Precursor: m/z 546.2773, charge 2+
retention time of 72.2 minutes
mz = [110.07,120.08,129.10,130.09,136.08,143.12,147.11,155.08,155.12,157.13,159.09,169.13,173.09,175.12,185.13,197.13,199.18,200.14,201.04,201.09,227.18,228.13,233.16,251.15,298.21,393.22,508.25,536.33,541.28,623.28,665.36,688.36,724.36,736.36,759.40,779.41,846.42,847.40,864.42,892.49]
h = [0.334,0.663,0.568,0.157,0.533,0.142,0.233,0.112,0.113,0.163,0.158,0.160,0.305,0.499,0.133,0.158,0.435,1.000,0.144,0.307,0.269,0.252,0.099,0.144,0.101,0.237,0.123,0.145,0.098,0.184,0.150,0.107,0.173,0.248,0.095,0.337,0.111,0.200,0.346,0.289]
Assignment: [Carbamidomethyl]-GLQIDDFAR 0.65
Annotation: y1 at 175.12, y3 at 393.22, y4 at 508.25, y5 at 623.28, y6 at 736.36, y7 at 864.42, b2 at 228.13, y7-NH3 at 847.40, a2 at 200.14, imm(F) at 120.08

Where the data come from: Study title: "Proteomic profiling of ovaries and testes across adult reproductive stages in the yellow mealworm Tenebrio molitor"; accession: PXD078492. The sample was taken from Tenebrio molitor. Sample conditions: material: ovary; time: 1 days post-eclosion. Digestion enzyme: trypsin. MS instrument: Q Exactive HF | fragmentation: HCD.